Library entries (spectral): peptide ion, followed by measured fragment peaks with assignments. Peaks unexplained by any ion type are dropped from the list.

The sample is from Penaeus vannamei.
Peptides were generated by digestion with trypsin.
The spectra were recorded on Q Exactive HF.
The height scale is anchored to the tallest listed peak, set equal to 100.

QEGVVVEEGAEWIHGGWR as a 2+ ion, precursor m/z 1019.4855
<peaks>
101.071=16 <a1>
102.055=10 <E immonium>
110.071=100 <H immonium>
159.091=17 <W immonium>
175.119=35 <y1>
230.114=9 <a2>
240.098=13 <b2-H2O>
258.111=19 <b2>
297.119=11 <b3-H2O>
315.130=23 <b3>
396.184=18 <b4-H2O>
397.169=27 <b4-NH3>
414.198=16 <b4>
475.241=20 <y4>
496.244=19 <b5-NH3>
612.301=26 <y5>
911.466=16 <y7>
1040.497=10 <y8>
1168.562=24 <y10>
1297.613=15 <y11>
1426.652=21 <y12>
1525.719=19 <y13>
1624.779=12 <y14>
</peaks>
Certainty: 0.99

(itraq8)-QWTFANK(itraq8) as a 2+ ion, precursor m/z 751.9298
<peaks>
101.071=5 <Q immonium>
159.091=9 <W immonium>
305.207=42 <intact tag>
405.269=15 <a1>
433.264=100 <b1>
451.314=55 <y1>
565.353=15 <y2>
591.346=15 <a2>
619.341=18 <b2>
636.389=15 <y3>
702.377=8 <b3-H2O>
720.392=13 <b3>
742.920=6 <parent-H2O++>
743.418=8 <parent-NH3++>
783.460=13 <y4>
849.452=6 <b4-H2O>
867.468=10 <b4>
884.505=16 <y5>
938.492=12 <b5>
1052.547=14 <b6>
1070.576=21 <y6>
</peaks>
Certainty: 0.99